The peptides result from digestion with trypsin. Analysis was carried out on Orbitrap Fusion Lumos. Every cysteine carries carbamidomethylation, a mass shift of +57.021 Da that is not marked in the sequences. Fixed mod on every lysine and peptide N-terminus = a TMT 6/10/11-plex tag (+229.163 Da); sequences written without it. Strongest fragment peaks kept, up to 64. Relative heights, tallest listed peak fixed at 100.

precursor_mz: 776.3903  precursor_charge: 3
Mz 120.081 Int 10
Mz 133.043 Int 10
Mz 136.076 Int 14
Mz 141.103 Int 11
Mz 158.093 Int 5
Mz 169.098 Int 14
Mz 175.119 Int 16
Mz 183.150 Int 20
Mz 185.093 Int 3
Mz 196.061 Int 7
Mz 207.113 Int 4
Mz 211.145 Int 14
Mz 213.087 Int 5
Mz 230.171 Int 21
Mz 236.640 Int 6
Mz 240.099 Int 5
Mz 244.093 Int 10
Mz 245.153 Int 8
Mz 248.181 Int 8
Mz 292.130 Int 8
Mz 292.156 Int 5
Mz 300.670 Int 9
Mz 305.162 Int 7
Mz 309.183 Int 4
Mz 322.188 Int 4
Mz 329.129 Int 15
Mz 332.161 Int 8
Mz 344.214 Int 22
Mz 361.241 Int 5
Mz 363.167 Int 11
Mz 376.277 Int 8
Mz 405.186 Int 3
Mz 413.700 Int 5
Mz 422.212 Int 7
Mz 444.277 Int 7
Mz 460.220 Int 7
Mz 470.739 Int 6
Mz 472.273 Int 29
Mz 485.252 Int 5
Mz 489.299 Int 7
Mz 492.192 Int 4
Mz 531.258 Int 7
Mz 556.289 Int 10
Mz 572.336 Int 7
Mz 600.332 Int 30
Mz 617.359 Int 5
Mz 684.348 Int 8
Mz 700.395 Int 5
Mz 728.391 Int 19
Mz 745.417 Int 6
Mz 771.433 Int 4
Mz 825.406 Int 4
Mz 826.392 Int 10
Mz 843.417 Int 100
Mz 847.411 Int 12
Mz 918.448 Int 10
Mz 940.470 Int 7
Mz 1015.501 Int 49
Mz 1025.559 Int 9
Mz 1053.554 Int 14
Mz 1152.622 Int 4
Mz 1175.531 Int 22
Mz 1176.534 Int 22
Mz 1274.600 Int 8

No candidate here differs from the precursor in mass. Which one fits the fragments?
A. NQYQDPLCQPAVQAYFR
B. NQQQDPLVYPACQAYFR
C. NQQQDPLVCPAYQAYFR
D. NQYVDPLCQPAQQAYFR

C, sequence NQQQDPLVCPAYQAYFR. Ion matches (b and y): 7 for A, 15 for B, 18 for C and 7 for D.

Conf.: 99%
Peak identities:
120.081 imm F
133.043 imm C(cam)
136.076 imm Y
141.103 internal-PA-CO
158.093 y1-NH3
169.098 internal-PA
175.119 y1
183.150 internal-PL-CO
185.093 internal-DP-CO
211.145 internal-PL
213.087 internal-DP
230.171 intact tag
244.093 internal-QD
292.130 internal-YQ
305.162 y2-NH3
322.188 y2
329.129 internal-CPA
332.161 internal-PAY
344.214 b1
363.167 internal-AYQ
444.277 a2
460.220 internal-PAYQ
472.273 b2
485.252 y3
492.192 internal-CPAY
531.258 internal-PAYQA
556.289 y4
572.336 a3
600.332 b3
684.348 y5
700.395 a4
728.391 b4
825.406 b5-H2O
826.392 b5-NH3
843.417 b5
847.411 y6
918.448 y7
940.470 b6
1015.501 y8
1025.559 a7
1053.554 b7
1152.622 b8
1175.531 y9
1176.534 y9 iso1
1274.600 y10